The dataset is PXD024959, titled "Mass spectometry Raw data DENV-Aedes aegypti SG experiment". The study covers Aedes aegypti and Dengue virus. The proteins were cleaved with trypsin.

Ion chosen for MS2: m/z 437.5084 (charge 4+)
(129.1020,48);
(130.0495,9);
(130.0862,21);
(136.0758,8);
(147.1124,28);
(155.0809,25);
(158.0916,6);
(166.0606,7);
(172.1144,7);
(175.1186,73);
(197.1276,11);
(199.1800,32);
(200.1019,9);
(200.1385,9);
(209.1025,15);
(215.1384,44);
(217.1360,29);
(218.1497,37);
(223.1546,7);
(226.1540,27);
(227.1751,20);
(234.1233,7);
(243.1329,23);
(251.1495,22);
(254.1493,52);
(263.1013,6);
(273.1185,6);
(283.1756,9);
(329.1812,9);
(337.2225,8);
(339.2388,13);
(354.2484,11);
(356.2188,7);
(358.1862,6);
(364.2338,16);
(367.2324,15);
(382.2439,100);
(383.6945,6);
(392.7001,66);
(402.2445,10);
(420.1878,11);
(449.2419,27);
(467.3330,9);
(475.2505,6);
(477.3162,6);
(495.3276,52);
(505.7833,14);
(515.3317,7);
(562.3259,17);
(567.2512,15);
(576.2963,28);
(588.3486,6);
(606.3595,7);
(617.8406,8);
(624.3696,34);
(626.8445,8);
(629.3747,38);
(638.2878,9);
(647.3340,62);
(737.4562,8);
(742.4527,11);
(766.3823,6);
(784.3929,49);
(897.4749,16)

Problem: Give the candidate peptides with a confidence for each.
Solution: KPGVLELLLHATQEAK, probability 99%

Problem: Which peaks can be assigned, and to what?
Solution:
  147.1124 y1
  218.1497 y2
  475.2505 y4
  576.2963 y5
  647.3340 y6
  784.3929 y7
  392.7001 y7 2+
  897.4749 y8
  449.2419 y8 2+
  505.7833 y9 2+
  562.3259 y10 2+
  626.8445 y11 2+
  226.1540 b2
  283.1756 b3
  382.2439 b4
  495.3276 b5
  624.3696 b6
  737.4562 b7
  129.1020 y1-H2O
  130.0862 y1-NH3
  200.1385 y2-H2O
  329.1812 y3-H2O
  766.3823 y7-H2O
  383.6945 y7-H2O 2+
  617.8406 y11-H2O 2+
  364.2338 b4-H2O
  477.3162 b5-H2O
  606.3595 b6-H2O
  354.2484 a4
  467.3330 a5
  155.0809 internal PG
  199.1800 internal LL-CO
  209.1025 internal HA
  215.1384 internal LE-CO
  223.1546 internal LH-CO
  227.1751 internal LL
  243.1329 internal LE
  251.1495 internal LH
  254.1493 internal PGV
  356.2188 internal LEL
  367.2324 internal PGVL

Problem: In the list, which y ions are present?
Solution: y1, y2, y4, y5, y6, y7, y8, y9, y10 and y11.

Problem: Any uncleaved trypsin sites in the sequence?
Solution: No missed cleavages.

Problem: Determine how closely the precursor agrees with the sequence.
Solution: Taking 437.5083 as the calculated m/z, the error equals +0.3 ppm.

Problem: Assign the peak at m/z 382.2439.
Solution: It is b4 at m/z 382.2439: the first 4 residues (KPGV), charge 1+.